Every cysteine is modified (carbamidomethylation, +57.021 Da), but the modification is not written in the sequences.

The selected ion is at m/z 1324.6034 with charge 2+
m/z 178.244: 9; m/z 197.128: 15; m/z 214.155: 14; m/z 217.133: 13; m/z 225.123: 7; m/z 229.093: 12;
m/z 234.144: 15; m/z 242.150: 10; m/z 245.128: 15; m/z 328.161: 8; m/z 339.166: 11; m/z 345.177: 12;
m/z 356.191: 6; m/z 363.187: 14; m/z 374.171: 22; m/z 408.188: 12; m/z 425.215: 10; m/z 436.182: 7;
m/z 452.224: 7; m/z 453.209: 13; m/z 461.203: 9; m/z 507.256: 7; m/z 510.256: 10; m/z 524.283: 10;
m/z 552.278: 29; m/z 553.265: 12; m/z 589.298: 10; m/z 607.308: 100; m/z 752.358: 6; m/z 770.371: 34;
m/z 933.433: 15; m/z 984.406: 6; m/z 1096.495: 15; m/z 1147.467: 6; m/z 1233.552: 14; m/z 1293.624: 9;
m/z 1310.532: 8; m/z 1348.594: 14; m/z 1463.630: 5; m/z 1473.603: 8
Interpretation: QLNNVSGASSLNDN(deam)HYYYPFESK
Confidence in the match: fairly high
Close rivals: QLNNVSGASSLNDNHYYYPFESK via the M+1 peak - very low
Precursor error: +3.6 ppm
Matched intensity: 80%
Bond coverage: 11 of 22
Order taken from the database: Q1-L2, N4-D13, S22-K23
Marked peaks under the best match: 214.155 [a2], 217.133 [int. PF-CO], 225.123 [b2-NH3], 229.093 [int. NN], 234.144 [y2], 242.150 [b2], 245.128 [int. PF], 328.161 [int. NNV], 339.166 [b3-NH3], 345.177 [y3-H2O], 356.191 [b3], 363.187 [y3], 374.171 [int. PFE], 408.188 [int. YPF], 452.224 [b4-H2O], 453.209 [b4-NH3], 461.203 [int. PFES], 510.256 [y4], 552.278 [b5-NH3], 589.298 [y5-H2O], 607.308 [y5], 752.358 [y6-H2O], 770.371 [y6], 933.433 [y7], 1096.495 [y8], 1233.552 [y9], 1348.594 [y10]

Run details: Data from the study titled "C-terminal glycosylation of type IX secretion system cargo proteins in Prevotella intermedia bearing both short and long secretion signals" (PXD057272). The analysed material came from Prevotella intermedia ATCC 25611 = DSM 20706. Sample conditions: strain: ATCC 25611; medium: brain-heart infusion and tryptic soy broth with hemin, vitamin K and cysteine; time: 24 h growth. Digest: trypsin. Data were collected on Orbitrap Fusion Lumos.